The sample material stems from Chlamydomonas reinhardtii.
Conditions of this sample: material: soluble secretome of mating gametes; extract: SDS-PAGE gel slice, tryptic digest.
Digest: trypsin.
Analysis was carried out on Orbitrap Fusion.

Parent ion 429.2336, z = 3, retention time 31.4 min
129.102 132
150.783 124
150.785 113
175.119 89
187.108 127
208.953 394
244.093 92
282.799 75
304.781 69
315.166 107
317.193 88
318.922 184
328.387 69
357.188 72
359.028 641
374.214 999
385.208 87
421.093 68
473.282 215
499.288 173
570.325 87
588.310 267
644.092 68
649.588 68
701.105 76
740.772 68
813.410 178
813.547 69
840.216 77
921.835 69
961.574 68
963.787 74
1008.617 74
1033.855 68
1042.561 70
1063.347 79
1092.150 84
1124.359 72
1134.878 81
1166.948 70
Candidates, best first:
  AKDLAAQDVGAAR | confident, 99%
Mods: none
Formula: C53H92N18O19
Mass error: +0.3 ppm
Bond coverage: 8 of 12
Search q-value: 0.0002
Source protein: DUF7880 domain-containing protein (CHLRE_16g684150v5, A8IS75)
Residues: 121-133
Precursor neutral mass: 1284.679 Da
Order taken from the database: A1-D3, L4-A5
Fragment matches: 175.119 [y1] | 244.093 [QD internal] | 315.166 [b3] | 317.193 [y3] | 357.188 [y4-NH3] | 374.214 [y4] | 473.282 [y5] | 499.288 [b5] | 570.325 [b6] | 588.310 [y6] | 813.410 [b8]